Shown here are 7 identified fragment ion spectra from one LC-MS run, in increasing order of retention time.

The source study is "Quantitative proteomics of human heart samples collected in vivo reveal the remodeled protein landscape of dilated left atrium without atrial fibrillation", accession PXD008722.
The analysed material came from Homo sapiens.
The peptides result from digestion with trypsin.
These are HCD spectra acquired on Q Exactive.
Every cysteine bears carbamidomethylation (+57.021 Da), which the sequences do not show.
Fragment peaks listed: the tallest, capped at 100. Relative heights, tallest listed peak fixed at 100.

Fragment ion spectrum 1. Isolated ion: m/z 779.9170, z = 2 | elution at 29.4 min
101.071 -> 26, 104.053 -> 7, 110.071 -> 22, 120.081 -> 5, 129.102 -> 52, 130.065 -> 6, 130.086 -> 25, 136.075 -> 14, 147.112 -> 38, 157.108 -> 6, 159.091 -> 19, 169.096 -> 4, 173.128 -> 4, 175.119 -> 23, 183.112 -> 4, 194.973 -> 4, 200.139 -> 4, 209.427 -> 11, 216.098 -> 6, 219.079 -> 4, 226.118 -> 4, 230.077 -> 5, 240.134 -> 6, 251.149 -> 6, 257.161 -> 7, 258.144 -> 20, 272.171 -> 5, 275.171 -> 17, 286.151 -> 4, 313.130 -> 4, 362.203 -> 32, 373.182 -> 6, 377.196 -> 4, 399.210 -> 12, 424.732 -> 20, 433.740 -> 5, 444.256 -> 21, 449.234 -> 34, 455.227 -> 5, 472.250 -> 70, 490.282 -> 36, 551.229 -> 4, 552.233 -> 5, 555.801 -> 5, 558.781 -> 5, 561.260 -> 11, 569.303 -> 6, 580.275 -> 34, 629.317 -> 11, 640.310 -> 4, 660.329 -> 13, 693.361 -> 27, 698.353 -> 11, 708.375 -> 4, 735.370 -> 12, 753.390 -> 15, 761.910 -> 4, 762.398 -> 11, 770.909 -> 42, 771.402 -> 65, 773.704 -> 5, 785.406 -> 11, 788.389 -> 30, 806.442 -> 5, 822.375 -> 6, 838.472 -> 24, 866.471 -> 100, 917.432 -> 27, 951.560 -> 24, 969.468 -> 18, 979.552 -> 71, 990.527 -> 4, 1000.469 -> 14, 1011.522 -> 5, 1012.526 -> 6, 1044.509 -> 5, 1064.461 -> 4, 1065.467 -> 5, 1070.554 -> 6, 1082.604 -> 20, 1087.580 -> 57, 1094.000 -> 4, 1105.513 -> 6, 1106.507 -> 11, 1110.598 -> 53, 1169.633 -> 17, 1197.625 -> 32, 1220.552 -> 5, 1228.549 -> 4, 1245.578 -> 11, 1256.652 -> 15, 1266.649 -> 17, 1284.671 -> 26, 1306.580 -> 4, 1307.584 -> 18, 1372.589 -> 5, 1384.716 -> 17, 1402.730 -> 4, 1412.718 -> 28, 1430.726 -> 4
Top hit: RESVPPSIIMSSQK
How sure: 0.99
Peak labels:
Imm-Q 101.071
Imm-M 104.053
y1-H2O 129.102
y1-NH3 130.086
y1 147.112
internal-SQ 216.098
internal-MS 219.079
y2-H2O 257.161
y2-NH3 258.144
y2 275.171
b2 286.151
y3 362.203
b3 373.182
b7 2+ 377.196
b8-H2O 2+ 424.732
b8 2+ 433.740
a4 444.256
y4 449.234
b4-NH3 455.227
b4 472.250
b9 2+ 490.282
b10 2+ 555.801
b5 569.303
y5 580.275
y6 693.361
b13-NH3 2+ 698.353
b7-H2O 735.370
b7 753.390
precursor-H2O 2+ 770.909
precursor-NH3 2+ 771.402
y7 806.442
a8 838.472
b8 866.471
a9 951.560
b9 979.552
y9 990.527
y10-NH3 1070.554
a10 1082.604
y10 1087.580
b10 1110.598
y11-NH3 1169.633
b11 1197.625
y12-NH3 1256.652
b12-H2O 1266.649
b12 1284.671
y13-H2O 1384.716
y13 1402.730
b13 1412.718

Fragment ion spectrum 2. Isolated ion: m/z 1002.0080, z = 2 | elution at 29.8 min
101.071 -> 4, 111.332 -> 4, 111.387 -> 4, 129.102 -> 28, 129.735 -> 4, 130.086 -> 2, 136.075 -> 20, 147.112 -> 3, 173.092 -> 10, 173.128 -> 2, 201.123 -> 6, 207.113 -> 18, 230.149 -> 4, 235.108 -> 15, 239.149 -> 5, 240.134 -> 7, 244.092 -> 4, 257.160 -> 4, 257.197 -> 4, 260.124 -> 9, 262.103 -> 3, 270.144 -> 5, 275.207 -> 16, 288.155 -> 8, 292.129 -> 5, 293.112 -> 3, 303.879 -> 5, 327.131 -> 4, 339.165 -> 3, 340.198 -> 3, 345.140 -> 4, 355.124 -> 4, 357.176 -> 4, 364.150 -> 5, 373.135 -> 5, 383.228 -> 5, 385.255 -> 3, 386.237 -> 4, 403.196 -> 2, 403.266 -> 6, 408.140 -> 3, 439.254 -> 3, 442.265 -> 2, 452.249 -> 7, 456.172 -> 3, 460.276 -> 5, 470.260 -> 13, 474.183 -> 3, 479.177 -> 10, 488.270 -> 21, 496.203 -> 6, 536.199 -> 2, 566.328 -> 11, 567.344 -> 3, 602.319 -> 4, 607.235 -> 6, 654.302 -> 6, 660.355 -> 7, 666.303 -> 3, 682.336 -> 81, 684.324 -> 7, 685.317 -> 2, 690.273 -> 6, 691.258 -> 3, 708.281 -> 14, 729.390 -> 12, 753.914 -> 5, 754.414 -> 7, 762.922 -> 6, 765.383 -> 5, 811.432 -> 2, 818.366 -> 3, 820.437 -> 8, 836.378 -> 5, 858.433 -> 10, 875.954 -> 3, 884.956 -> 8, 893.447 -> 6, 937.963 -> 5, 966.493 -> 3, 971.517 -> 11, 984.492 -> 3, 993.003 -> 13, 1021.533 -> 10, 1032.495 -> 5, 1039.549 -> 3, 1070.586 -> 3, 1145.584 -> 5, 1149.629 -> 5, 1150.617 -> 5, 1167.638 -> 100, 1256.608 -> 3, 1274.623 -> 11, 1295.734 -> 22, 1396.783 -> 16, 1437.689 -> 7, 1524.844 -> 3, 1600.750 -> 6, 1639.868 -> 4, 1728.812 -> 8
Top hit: AYEDQTKPVLEYYQKK
How sure: 0.99
Peak labels:
Imm-Q 101.071
y1-H2O 129.102
y1-NH3 130.086
Imm-Y 136.075
y1 147.112
a2 207.113
internal-TK 230.149
b2 235.108
internal-DQ 244.092
internal-QK 257.160
y2-H2O 257.197
y2 275.207
internal-YQ 292.129
internal-YE 293.112
internal-YY 327.131
internal-DQT 345.140
internal-EDQ-H2O 355.124
b3 364.150
internal-EDQ 373.135
y3-H2O 385.255
y3-NH3 386.237
y3 403.266
internal-YED 408.140
internal-PVLE 439.254
internal-EDQT 474.183
b4 479.177
internal-YEDQ 536.199
y4 566.328
internal-PVLEY 602.319
b5 607.235
b6-H2O 690.273
b6-NH3 691.258
b6 708.281
y5 729.390
y12-H2O 2+ 753.914
y12-NH3 2+ 754.414
y12 2+ 762.922
internal-PVLEYY 765.383
y13-H2O 2+ 811.432
b7-H2O 818.366
y13 2+ 820.437
b7 836.378
y6 858.433
y14-H2O 2+ 875.954
y14 2+ 884.956
y15 2+ 966.493
y7 971.517
precursor-H2O 2+ 993.003
b9 1032.495
y8 1070.586
b10 1145.584
y9-H2O 1149.629
y9-NH3 1150.617
y9 1167.638
b11-H2O 1256.608
b11 1274.623
y10 1295.734
y11 1396.783
b12 1437.689
y12 1524.844
b13 1600.750
y13 1639.868
b14 1728.812

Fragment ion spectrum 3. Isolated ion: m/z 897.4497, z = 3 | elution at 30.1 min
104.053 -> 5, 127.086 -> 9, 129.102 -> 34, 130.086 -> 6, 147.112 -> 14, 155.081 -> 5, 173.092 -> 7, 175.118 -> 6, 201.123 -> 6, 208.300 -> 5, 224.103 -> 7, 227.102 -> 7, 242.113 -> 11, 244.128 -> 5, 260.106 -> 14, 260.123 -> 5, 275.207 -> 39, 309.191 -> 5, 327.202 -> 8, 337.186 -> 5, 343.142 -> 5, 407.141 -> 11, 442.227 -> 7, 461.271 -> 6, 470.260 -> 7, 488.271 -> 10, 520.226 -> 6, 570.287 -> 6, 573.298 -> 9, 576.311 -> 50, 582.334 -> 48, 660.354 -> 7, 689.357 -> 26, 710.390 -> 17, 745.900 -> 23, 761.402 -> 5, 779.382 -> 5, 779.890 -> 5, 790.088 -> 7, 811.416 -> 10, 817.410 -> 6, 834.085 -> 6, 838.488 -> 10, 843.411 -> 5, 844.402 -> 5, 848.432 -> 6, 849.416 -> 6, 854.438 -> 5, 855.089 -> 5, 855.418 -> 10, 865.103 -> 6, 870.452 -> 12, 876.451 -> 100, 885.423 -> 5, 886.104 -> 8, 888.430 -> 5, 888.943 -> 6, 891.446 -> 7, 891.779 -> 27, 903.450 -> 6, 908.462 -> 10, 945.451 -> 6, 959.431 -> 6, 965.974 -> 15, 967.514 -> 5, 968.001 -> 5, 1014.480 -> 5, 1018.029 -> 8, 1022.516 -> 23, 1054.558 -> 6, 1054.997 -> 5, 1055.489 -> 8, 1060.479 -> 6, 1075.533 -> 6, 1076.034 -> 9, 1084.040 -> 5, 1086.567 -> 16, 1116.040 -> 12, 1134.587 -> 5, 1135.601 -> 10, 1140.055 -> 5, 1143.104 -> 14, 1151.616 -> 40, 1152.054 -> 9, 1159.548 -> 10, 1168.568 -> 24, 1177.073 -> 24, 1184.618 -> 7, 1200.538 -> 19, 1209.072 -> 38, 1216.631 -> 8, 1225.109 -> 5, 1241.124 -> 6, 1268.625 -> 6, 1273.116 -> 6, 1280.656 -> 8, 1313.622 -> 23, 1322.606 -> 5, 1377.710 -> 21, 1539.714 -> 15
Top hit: GPSLGEDTKEADLPEPSEKQPAAAPR
How sure: 0.99
Peak labels:
a2 127.086
b2 155.081
y1 175.118
internal-SL 201.123
b3-H2O 224.103
internal-PE 227.102
b3 242.113
b4-H2O 337.186
internal-PSEK 442.227
internal-PSEKQ 570.287
y11 2+ 576.311
y6 582.334
y13 2+ 689.357
y7 710.390
y14 2+ 745.900
y8 838.488
b9 885.423
precursor-H2O 3+ 891.446
y17 2+ 903.450
b10 1014.480
y19 2+ 1018.029
y10 1054.558
b20 2+ 1054.997
b20 2+ M+1 1055.489
y20 2+ 1075.533
y20 2+ M+1 1076.034
y11-NH3 1134.587
y21 2+ 1140.055
y11 1151.616
y22 2+ 1168.568
b12 1200.538
y23 2+ 1225.109
y24 2+ 1268.625
y12 1280.656
b13 1313.622
y13 1377.710
b15 1539.714

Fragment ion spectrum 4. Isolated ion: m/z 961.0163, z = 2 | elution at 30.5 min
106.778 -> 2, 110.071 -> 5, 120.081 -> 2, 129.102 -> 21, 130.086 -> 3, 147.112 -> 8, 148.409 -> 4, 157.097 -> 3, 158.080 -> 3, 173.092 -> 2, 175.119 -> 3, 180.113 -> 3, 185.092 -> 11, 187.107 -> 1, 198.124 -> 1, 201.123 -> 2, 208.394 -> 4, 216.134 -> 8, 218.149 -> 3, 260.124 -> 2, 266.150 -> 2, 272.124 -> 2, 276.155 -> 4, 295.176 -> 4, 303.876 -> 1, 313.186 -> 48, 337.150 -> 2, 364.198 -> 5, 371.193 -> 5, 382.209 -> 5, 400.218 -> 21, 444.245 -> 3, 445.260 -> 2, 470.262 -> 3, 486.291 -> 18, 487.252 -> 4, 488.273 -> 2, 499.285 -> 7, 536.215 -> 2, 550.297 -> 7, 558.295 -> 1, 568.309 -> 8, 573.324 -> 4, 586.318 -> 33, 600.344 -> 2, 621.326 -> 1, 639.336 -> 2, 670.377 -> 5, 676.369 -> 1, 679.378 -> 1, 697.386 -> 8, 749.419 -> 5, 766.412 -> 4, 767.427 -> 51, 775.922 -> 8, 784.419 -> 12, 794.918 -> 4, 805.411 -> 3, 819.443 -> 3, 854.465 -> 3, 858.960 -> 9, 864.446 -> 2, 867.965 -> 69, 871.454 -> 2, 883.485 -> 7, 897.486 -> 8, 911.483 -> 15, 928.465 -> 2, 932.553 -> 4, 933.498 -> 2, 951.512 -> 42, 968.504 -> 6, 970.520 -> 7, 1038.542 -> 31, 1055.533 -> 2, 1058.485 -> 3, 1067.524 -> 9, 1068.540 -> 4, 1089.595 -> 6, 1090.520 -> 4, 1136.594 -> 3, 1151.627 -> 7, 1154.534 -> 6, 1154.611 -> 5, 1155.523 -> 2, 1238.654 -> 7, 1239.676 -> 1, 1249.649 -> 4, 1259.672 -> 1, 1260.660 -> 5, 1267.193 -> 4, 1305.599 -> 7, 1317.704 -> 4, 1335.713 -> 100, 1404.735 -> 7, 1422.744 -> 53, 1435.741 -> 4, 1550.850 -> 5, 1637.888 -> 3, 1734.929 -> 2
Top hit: VSPSKSPSLSPSPPSPLEK
How sure: 0.99
Peak labels:
y1-H2O 129.102
y1-NH3 130.086
y1 147.112
internal-SP-CO 157.097
internal-SP 185.092
b2 187.107
internal-SK-H2O 198.124
internal-SL 201.123
internal-SK 216.134
b3-H2O 266.150
internal-SPS 272.124
y2 276.155
internal-PSK-H2O 295.176
internal-PSK 313.186
b4 371.193
internal-SPSK 400.218
y4 486.291
b5 499.285
b6-H2O 568.309
y5 573.324
b6 586.318
internal-PPSPLE 621.326
y6 670.377
y7-H2O 749.419
y7 767.427
y15 2+ 775.922
y16 2+ 819.443
y8 854.465
y17-H2O 2+ 858.960
y17 2+ 867.965
b9 883.485
y18 2+ 911.483
y9-H2O 933.498
y9 951.512
b10 970.520
y10 1038.542
b12-H2O 1136.594
y11 1151.627
b12 1154.611
y12 1238.654
y13-H2O 1317.704
y13 1335.713
y14-H2O 1404.735
y14 1422.744
b15 1435.741
y15 1550.850
y16 1637.888
y17 1734.929

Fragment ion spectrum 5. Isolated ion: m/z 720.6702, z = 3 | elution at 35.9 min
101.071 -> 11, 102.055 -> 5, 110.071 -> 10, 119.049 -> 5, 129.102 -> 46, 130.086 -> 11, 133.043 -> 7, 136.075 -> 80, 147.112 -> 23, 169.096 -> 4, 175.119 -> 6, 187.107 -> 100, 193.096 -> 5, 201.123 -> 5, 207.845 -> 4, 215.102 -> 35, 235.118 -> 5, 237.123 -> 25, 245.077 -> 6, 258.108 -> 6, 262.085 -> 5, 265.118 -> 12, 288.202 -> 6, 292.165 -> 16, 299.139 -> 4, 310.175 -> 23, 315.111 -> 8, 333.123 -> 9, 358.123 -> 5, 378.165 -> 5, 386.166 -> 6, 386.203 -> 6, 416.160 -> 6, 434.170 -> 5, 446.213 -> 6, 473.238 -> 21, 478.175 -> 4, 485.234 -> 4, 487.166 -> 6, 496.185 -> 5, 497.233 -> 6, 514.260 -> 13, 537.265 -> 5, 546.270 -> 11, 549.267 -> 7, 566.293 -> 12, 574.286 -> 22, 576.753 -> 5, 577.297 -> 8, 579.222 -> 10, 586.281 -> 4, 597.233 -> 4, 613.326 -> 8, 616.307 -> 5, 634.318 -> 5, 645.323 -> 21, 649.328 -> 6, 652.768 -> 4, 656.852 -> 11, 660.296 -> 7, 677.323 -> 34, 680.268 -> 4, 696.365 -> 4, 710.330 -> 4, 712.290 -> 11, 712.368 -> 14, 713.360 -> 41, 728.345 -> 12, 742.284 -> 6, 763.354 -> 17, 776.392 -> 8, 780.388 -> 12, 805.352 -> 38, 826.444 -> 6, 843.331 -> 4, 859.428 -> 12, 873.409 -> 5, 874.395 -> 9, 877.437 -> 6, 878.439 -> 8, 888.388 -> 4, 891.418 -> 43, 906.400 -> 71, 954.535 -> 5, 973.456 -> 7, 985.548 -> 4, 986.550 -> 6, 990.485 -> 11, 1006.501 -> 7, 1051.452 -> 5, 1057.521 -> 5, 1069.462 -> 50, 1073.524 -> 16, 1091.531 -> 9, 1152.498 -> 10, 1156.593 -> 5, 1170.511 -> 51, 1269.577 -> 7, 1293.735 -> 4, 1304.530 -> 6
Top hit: DVYKAGEQVTYTCATYYK
How sure: 0.99
Peak labels:
Imm-Q 101.071
Imm-E 102.055
y1-H2O 129.102
y1-NH3 130.086
Imm-C(cam) 133.043
Imm-Y 136.075
y1 147.112
a2 187.107
internal-VT 201.123
b2 215.102
y3 2+ 237.123
internal-EQ 258.108
internal-TC 262.085
internal-TY 265.118
y2-H2O 292.165
y2 310.175
internal-TCA-H2O 315.111
internal-TCA 333.123
b3 378.165
internal-AGEQ 386.166
internal-KAGE 386.203
internal-TCAT 434.170
b8 2+ 446.213
y3 473.238
internal-YTCA 496.185
b10-H2O 2+ 537.265
b10 2+ 546.270
y4 574.286
y9-H2O 2+ 576.753
b5 577.297
b6-H2O 616.307
b6 634.318
y5 645.323
b7 763.354
y6 805.352
b8-H2O 873.409
b8-NH3 874.395
y7-H2O 888.388
b8 891.418
y7 906.400
y16 2+ 973.456
b9 990.485
y8-H2O 1051.452
y8 1069.462
b10-H2O 1073.524
b10 1091.531
y9-H2O 1152.498
y9 1170.511
y10 1269.577

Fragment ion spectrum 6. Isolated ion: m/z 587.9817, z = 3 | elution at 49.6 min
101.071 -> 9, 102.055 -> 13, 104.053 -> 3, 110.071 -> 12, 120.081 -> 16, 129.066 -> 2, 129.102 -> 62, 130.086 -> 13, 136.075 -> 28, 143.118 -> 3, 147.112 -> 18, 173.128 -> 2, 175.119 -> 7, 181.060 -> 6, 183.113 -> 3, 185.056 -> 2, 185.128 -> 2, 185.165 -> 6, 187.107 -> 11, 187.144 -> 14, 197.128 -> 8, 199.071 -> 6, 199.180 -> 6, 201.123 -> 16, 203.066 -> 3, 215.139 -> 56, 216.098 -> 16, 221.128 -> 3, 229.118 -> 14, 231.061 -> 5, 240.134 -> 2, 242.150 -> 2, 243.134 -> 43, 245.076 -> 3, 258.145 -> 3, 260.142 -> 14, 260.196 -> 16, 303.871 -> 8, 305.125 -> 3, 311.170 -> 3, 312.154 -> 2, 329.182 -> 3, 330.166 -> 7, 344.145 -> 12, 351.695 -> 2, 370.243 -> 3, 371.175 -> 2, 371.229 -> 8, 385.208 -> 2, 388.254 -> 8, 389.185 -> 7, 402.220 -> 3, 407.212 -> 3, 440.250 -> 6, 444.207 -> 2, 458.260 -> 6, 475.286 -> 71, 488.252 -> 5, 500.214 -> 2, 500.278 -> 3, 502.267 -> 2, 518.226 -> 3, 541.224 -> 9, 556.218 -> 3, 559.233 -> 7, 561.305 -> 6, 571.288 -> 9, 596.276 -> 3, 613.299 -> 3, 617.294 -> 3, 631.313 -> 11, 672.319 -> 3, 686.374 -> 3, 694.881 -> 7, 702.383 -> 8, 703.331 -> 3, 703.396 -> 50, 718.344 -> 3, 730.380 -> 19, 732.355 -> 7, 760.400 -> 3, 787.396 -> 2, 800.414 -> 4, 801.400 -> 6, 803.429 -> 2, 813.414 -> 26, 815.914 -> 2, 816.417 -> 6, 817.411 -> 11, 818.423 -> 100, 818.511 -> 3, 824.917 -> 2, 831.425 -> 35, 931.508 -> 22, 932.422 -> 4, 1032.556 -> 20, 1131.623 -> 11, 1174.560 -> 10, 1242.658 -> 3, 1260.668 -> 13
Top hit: LEMKEVTLDDISQIK
How sure: 0.99
Peak labels:
Imm-Q 101.071
Imm-E 102.055
Imm-M 104.053
y1-H2O 129.102
y1-NH3 130.086
y1 147.112
internal-VT-CO 173.128
internal-VT-H2O 183.113
internal-VT 201.123
internal-DD-CO 203.066
a2 215.139
internal-SQ 216.098
internal-EV 229.118
internal-DD 231.061
internal-KE-H2O 240.134
internal-QI 242.150
b2 243.134
internal-KE 258.145
internal-MK 260.142
y2 260.196
internal-ISQ-H2O 311.170
internal-EVT-H2O 312.154
internal-ISQ 329.182
internal-EVT 330.166
internal-LDD 344.145
y3-H2O 370.243
internal-EMK-H2O 371.175
y3-NH3 371.229
y3 388.254
internal-EMK 389.185
b7-H2O 2+ 407.212
internal-DISQ 444.207
y4-NH3 458.260
y4 475.286
internal-MKEV 488.252
b4 502.267
internal-EMKE 518.226
b5-H2O 613.299
b5 631.313
y6-NH3 686.374
y12 2+ 694.881
a6 702.383
y6 703.396
b6 730.380
y13 2+ 760.400
y7-H2O 800.414
y7-NH3 801.400
a7 803.429
b7-H2O 813.414
y14-H2O 2+ 815.914
y14-NH3 2+ 816.417
y7 818.423
y14 2+ 824.917
b7 831.425
y8 931.508
y9 1032.556
y10 1131.623
b10 1174.560
y11-H2O 1242.658
y11 1260.668

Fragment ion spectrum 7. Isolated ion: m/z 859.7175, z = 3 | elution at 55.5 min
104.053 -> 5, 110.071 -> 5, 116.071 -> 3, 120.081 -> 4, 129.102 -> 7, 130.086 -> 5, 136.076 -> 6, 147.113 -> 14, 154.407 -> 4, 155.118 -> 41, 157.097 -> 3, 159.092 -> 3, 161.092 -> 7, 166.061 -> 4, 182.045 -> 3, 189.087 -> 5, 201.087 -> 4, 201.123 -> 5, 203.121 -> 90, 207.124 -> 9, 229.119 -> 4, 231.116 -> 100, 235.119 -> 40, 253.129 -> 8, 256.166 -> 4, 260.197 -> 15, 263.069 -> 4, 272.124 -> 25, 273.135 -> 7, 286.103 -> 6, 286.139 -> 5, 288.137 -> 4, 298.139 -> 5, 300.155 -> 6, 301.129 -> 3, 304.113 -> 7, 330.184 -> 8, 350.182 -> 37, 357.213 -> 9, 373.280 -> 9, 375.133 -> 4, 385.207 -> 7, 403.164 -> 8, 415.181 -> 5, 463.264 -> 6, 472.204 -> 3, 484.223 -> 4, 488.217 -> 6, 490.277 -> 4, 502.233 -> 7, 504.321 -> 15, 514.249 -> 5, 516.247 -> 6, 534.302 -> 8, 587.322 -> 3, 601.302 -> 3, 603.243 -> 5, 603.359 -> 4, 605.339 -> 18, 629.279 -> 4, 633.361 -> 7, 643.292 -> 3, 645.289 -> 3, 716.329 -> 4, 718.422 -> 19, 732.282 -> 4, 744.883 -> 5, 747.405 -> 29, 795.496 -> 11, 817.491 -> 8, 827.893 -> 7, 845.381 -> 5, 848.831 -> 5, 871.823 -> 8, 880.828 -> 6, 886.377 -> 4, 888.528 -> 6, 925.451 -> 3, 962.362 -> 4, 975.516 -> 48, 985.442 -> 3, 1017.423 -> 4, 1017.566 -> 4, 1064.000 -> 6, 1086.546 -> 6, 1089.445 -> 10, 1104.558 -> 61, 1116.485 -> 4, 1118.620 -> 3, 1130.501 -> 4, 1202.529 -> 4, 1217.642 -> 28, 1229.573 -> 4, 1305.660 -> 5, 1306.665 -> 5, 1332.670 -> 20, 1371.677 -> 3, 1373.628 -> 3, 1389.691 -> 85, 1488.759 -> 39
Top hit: TSDM(ox)GGYATCHDFTEAVIAALPHP
How sure: 0.99
Peak labels:
Imm-M 104.053
Imm-H 110.071
y1 116.071
Imm-F 120.081
Imm-Y 136.076
a2 161.092
b2 189.087
y2-H2O 235.119
y2 253.129
b3-H2O 286.103
b3 304.113
y3 350.182
y4 463.264
y5 534.302
y6 605.339
y7 718.422
y8 817.491
b16-H2O 2+ 871.823
b16 2+ 880.828
y9 888.528
y17 2+ 925.451
y10 1017.566
y20 2+ 1064.000
y11 1118.620